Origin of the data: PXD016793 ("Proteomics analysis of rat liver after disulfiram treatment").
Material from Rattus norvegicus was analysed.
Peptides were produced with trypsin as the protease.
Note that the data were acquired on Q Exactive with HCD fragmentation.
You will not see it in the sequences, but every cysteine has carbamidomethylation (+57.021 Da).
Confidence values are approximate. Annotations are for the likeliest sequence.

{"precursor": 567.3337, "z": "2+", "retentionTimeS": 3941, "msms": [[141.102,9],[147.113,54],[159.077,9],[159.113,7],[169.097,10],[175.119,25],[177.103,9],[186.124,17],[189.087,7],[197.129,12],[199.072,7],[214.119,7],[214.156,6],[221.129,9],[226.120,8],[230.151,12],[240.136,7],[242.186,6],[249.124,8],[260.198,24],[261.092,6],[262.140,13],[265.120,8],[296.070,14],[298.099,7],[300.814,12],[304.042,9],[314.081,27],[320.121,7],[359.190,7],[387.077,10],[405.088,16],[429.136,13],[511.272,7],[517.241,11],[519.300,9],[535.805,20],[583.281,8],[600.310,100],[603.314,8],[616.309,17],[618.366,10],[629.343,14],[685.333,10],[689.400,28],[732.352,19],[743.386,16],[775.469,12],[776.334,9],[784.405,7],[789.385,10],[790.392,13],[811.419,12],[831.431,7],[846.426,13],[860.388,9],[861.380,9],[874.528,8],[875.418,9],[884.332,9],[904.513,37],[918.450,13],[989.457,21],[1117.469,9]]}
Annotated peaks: y1 +K = 147.113, y2 +L = 260.198, y7 = 775.469, y8 +E = 904.513, b2 +TK = 230.151, b3 +E = 359.190, y2-H2O = 242.186
Proposed peptides:
  TKELVMATLK [0.90]
Modified residues: none; Monoisotopic mass: 1132.6526 Da; Mass error: +0.2 ppm; Intensity explained: 17%; Bonds covered: 4 of 9; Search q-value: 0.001